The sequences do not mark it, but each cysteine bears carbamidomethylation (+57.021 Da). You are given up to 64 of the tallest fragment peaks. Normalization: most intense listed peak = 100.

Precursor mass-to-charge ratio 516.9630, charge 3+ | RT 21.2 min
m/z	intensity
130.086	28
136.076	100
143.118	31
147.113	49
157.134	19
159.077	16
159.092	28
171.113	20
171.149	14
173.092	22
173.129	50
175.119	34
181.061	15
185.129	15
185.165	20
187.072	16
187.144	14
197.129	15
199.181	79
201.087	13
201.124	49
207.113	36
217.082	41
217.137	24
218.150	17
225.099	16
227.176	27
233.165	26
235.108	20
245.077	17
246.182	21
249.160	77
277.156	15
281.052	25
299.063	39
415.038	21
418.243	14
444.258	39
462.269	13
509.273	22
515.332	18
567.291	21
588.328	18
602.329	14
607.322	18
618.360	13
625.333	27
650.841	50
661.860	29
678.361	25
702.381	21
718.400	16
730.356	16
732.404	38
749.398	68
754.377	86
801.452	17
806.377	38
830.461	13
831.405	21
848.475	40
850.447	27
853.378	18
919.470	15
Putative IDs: {"ILHSHISDTSVIVK": 0.80, "something unlisted": 0.20}
Neutral mass: 1547.867 Da
Assigned peaks: 147.113: y1 | 246.182: y2 | 848.475: y8 | 661.860: y12^2 | 718.400: y13^2 | 227.176: b2 | 588.328: b5 | 130.086: y1-NH3 | 830.461: y8-H2O | 199.181: a2

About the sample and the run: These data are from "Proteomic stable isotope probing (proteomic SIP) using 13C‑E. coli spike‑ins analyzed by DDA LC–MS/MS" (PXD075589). Experimental condition: organism: mouse gut microbiome with Escherichia coli spike-in; material: feces peptides spiked with E. coli peptides; treatment: 13C-labeled E. coli peptide spike-in; dose: 2 atom% 13C. The peptides result from digestion with trypsin. Acquisition: HCD on Orbitrap Fusion.